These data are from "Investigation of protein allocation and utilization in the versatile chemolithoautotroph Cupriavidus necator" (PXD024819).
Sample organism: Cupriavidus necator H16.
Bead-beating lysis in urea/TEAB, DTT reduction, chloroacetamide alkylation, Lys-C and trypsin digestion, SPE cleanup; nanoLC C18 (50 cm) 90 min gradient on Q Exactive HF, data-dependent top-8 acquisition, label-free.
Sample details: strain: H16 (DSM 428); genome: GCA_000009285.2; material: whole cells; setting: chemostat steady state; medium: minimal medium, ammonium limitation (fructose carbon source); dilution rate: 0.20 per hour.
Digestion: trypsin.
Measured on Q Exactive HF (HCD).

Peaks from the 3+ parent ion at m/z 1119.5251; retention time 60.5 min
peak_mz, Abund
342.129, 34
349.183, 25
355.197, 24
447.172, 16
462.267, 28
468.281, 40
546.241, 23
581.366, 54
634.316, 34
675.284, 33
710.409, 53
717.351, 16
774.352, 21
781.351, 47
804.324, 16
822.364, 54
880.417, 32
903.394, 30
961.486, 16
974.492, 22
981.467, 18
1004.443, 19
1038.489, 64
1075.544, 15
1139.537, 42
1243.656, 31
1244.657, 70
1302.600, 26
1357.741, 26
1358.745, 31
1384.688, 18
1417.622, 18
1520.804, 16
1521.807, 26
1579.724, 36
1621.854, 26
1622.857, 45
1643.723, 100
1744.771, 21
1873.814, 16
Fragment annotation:
349.183: y3
462.267: y4
634.316: y6
781.351: y7
880.417: y8
981.467: y9
1038.489: y10
1139.537: y11
1302.600: y12
1417.622: y13
1643.723: y15
822.364: y15²⁺
1744.771: y16
1873.814: y17
355.197: b4
468.281: b5
581.366: b6
710.409: b7
1384.688: b13
717.351: y7-CH4SO
974.492: y10-CH4SO
1075.544: y11-CH4SO
1579.724: y15-CH4SO
342.129: int PED
447.172: int PMM(ox)A
546.241: int PMM(ox)AV
675.284: int PMM(ox)AVE
ID: ASPVLLEPMM(ox)AVEVETPEDYTGTVM(ox)GDLSSR
Confidence: uncertain, 55%
Other candidates: ASPVLLEPM(ox)MAVEVETPEDYTGTVM(ox)GDLSSR (uncertain, 45%)
Precursor neutral mass: 3355.553 Da